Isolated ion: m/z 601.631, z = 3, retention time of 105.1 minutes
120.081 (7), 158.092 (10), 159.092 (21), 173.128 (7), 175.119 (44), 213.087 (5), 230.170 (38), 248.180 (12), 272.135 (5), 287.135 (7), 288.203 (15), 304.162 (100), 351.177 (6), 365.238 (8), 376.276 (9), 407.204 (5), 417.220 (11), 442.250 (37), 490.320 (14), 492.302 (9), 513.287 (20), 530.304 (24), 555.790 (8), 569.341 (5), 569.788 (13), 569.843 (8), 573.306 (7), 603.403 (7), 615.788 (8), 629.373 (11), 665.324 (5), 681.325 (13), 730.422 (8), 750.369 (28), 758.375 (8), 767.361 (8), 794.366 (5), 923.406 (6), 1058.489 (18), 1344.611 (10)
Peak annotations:
  175.119 y1
  304.162 y2
  665.324 y5
  794.366 y6
  923.406 y7
  681.325 y11^2
  442.250 b2
  513.287 b3
  569.788 b8^2
  750.369 b11^2
  158.092 y1-NH3
  287.135 y2-NH3
  1344.611 y11-NH3
  120.081 Imm-F
  230.170 cleaved tag
Candidate: [+229.1629]-PDAPNREEVFDER
Certainty: confident, 99%
Elemental formula: C74[13C]4H120N21[15N]O27
Calculated mass: 1801.8798 Da
Share of listed intensity explained: 58%
Bonds covered: 7 of 12
Source protein: Vinculin (VCL, P18206)
Protein positions: 617-629
Stretches of unproven order: P1-D2, P4-R6, V9-D11

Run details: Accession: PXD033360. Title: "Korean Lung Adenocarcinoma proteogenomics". The sample was taken from Homo sapiens. Recorded for this sample: material: lung tissue; clinical group: never-smoker lung adenocarcinoma without EGFR or ALK alteration; extract: tryptic peptides, high-pH reversed-phase fraction, global proteome; fraction: 23. Protease for the digest: trypsin. The measurements used Q Exactive as the mass spectrometer and HCD for fragmentation.